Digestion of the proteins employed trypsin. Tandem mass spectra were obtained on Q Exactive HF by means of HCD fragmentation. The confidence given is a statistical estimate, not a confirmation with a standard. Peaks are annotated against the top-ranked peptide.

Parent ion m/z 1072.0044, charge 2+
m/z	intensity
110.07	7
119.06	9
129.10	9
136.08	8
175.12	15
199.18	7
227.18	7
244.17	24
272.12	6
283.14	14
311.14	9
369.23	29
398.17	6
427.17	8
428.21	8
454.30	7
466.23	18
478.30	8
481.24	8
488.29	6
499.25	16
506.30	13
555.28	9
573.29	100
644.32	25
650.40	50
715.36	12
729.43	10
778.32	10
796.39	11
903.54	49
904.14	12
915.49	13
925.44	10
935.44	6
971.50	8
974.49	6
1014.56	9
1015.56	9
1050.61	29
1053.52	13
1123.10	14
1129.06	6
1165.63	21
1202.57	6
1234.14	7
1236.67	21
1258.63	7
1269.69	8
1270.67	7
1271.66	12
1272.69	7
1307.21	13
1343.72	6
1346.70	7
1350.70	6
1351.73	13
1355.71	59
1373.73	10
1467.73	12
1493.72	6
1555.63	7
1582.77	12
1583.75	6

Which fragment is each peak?
650.40 y6, 903.54 y9, 1050.61 y10, 369.23 y3, 1236.67 y12, 1165.63 y11, 175.12 y1, 283.14 a2, 1582.77 y15, 1467.73 y14, 311.14 b2, 136.08 imm Y, 398.17 b3

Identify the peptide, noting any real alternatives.
YFSYDC(+57.02)AADFPGVPLAPPR
Estimated confidence: 99%

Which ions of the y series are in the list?
y1, y3, y6, y9, y10, y11, y12, y14 and y15.